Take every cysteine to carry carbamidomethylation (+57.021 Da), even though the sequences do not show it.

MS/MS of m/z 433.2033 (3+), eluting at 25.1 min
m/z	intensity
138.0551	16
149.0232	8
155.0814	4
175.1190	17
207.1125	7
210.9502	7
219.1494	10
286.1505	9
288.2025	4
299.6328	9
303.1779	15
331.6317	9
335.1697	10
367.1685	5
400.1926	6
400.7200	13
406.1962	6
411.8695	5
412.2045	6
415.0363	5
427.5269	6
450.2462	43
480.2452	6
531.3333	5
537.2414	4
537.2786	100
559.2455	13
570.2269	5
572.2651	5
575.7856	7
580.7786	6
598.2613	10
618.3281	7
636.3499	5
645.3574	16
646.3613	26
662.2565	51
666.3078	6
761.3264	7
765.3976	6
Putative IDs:
* M[Oxidation]DRENVSFQR (confidence 99%)
Chemical formula: C52H84N18O19S
Calculated monoisotopic mass: 1296.5881 Da
Error: -0.0 ppm
Explained intensity: 59%
Backbone bonds with an ion: 6 of 9
Order taken from the database: D2-N5
Identified fragments: 175.1190 y1, 303.1779 y2, 450.2462 y3, 537.2786 y4, 636.3499 y5, 575.7856 y9²⁺, 662.2565 b5, 331.6317 b5²⁺, 761.3264 b6, 286.1505 y2-NH3, 598.2613 b5-CH4SO, 411.8695 prec-CH4SO³⁺, 427.5269 prec-NH3³⁺, 400.1926 internal-REN, 412.2045 prec-CH4SO³⁺ M+1

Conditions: Organism of origin: Dehalococcoides mccartyi CBDB1. Conditions of this sample: strain: CBDB1; material: cells; medium: carbonate-buffered synthetic medium with acetate, hydrogen and 1,2,3-trichlorobenzene. Cleavage enzyme: trypsin.